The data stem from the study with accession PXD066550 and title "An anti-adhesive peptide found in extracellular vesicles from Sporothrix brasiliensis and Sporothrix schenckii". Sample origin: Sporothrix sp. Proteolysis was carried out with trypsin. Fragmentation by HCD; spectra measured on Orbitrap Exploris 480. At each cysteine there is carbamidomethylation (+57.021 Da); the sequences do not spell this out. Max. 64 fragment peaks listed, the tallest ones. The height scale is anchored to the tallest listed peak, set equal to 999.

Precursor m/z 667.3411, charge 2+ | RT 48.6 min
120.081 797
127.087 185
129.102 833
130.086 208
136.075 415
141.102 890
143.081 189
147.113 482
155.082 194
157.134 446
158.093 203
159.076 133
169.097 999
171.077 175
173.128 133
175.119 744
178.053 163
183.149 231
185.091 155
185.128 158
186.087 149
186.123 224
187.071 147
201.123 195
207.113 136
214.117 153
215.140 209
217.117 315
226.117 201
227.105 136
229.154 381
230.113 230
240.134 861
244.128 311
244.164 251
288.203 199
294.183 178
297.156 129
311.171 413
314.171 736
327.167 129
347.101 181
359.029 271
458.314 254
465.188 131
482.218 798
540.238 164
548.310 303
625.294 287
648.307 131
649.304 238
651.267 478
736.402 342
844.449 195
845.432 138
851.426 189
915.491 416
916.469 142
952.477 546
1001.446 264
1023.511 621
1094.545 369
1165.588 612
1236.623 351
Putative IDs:
1. PAAAATDYDIAVR 0.99
Calculated mass: 1332.6674 Da
Backbone bonds with an ion: 9 of 12
Peaks accounted for: 175.119: y1 | 458.314: y4 | 736.402: y6 | 851.426: y7 | 952.477: y8 | 1023.511: y9 | 1094.545: y10 | 1165.588: y11 | 1236.623: y12 | 169.097: b2 | 240.134: b3 | 311.171: b4 | 158.093: y1-NH3 | 141.102: a2 | 214.117: internal-AAA | 226.117: internal-AAT-H2O | 244.128: internal-AAT | 136.075: imm(Y)